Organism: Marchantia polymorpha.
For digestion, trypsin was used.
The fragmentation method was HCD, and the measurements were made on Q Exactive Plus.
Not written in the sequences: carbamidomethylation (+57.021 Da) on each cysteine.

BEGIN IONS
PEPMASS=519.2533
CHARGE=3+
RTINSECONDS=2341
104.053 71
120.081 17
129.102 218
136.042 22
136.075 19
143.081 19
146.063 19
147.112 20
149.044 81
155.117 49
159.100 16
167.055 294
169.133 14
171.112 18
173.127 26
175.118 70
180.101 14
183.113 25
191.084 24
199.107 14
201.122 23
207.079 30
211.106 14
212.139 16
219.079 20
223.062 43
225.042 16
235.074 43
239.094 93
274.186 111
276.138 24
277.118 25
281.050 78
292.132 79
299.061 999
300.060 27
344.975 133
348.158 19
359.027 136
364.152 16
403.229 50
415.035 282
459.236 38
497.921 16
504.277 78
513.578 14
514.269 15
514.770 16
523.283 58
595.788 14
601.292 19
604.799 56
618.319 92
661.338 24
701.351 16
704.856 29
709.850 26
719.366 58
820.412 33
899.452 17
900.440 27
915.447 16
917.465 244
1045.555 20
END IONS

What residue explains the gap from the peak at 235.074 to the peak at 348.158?
The distance between the peaks is 113.084, which fits the residue mass of leucine or isoleucine (L/I), 113.084.

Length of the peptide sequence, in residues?
13 amino acid residues.

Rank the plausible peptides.
M[Oxidation]SLM[Dioxidation]KPTTNTEVR 90%

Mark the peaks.
104.053 Imm-M, 175.118 y1, 207.079 a2, 235.074 b2, 274.186 y2, 348.158 b3, 364.152 int. SLM[Dioxidation], 403.229 y3, 459.236 y8^2, 497.921 prec-CH4SO^3, 504.277 y4, 513.578 prec-NH3^3, 514.770 y9-NH3^2, 523.283 y9^2, 595.788 y10-H2O^2, 601.292 y5-NH3, 604.799 y10^2, 618.319 y5, 661.338 y11^2, 701.351 y6-H2O, 704.856 y12^2, 719.366 y6, 820.412 y7, 899.452 y8-H2O, 900.440 y8-NH3, 917.465 y8, 1045.555 y9

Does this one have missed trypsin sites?
Missed sites: 0.

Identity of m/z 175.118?
Assignment for m/z 175.118: y1, i.e. the last residue (R), charge 1+.

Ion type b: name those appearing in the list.
b2 and b3.

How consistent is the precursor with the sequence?
The calculated value is m/z 519.2533, and the resulting error is -0.1 ppm.